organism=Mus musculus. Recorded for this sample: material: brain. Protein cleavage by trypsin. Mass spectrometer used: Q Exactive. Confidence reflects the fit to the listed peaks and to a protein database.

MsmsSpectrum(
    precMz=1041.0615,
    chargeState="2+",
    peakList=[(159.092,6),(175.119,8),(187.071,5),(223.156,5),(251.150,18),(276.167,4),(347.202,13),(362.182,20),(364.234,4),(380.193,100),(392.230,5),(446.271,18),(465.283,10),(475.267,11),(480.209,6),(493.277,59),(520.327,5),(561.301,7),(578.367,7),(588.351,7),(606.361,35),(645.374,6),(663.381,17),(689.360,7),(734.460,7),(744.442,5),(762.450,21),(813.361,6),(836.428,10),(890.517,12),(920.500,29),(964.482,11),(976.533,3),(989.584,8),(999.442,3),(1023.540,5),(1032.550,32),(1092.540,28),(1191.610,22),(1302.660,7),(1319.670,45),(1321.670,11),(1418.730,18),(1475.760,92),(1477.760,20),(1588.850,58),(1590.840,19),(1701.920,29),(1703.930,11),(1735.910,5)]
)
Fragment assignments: 175.119 (y1), 276.167 (y2), 347.202 (y3), 446.271 (y4), 561.301 (y5), 689.360 (y6), 836.428 (y7), 964.482 (y8), 1092.540 (y9), 1191.610 (y10), 1319.670 (y11), 1418.730 (y12), 1475.760 (y13), 1588.850 (y14), 1701.920 (y15), 976.533 (y17^2), 380.193 (b3), 493.277 (b4), 606.361 (b5), 663.381 (b6), 762.450 (b7), 890.517 (b8), 989.584 (b9), 1302.660 (y11-NH3), 362.182 (b3-H2O), 475.267 (b4-H2O), 588.351 (b5-H2O), 645.374 (b6-H2O), 744.442 (b7-H2O), 465.283 (a4), 578.367 (a5), 734.460 (a7), 1032.550 (precursor-NH3^2), 223.156 (internal-LH-CO), 251.150 (internal-LH), 364.234 (internal-LHL)
Proposed peptides:
- ELHLLGVQVQQFQDVATR - firm
PTMs: none
Elemental formula: C92H149N27O28
Error: +0.9 ppm
Explained intensity: 85%
Backbone bonds with an ion: 16 of 17
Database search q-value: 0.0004
Taxon: Mus musculus